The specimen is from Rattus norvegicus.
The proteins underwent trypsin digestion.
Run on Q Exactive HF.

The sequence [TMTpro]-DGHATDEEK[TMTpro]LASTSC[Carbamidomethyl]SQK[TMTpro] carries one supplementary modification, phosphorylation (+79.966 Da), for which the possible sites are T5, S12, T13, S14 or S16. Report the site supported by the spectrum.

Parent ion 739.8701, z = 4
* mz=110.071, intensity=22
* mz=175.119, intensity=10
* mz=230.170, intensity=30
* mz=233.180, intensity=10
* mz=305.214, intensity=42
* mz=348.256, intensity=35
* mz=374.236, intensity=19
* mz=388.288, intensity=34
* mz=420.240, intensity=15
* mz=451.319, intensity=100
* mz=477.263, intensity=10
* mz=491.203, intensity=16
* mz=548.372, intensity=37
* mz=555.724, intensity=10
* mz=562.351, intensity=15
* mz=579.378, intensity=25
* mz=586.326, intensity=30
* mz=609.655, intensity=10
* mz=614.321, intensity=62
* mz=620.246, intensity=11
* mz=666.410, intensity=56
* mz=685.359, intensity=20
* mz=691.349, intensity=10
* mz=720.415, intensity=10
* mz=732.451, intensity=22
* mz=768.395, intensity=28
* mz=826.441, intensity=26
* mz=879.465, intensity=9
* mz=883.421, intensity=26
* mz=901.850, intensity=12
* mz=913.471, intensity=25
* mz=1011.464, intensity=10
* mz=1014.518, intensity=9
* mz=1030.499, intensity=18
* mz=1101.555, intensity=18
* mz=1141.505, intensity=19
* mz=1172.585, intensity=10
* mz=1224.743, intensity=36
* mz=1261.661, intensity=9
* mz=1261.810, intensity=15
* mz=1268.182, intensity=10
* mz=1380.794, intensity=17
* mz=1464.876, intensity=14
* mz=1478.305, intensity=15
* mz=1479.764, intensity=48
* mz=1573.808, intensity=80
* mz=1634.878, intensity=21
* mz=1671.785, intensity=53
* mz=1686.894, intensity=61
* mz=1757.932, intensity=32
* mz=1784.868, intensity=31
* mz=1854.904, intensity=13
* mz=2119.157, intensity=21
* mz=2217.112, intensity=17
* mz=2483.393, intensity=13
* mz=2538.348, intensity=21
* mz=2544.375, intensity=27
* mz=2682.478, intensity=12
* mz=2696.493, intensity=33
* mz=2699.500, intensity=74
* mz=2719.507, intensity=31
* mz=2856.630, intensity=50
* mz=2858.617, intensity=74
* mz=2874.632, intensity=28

A fit to y7 at 1101.555, b9 at 1671.785 and b10 at 1784.868 is obtained with T5 and not with S12. ion(s): y7 at 1101.555, b9 at 1671.785 and b10 at 1784.868 | fits: T5 | does not fit: T13. A fit to y5 at 913.471, b9 at 1671.785 and b10 at 1784.868 is obtained with T5 and not with S14. It is on T5, making the peptide [TMTpro]-DGHAT[Phospho]DEEK[TMTpro]LASTSC[Carbamidomethyl]SQK[TMTpro].

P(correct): 99%
Ions assigned: 451.319 is y1, 1573.808 is b9-H3PO4, 614.321 is b3, 1686.894 is b10-H3PO4, 666.410 is y3, 1671.785 is b9, 305.214 is intact tag, 1757.932 is b11-H3PO4, 1784.868 is b10, 586.326 is a3, 768.395 is b5-H3PO4, 883.421 is b6-H3PO4, 826.441 is y4, 913.471 is y5, 579.378 is y2, 110.071 is imm H, 685.359 is b4, 1141.505 is b8-H3PO4, 1101.555 is y7, 491.203 is b6++, 420.240 is b1, 562.351 is y2-NH3, 620.246 is b8++, 477.263 is b2, 555.724 is b7++, 1172.585 is y8, 879.465 is b11-H3PO4++, 1014.518 is y6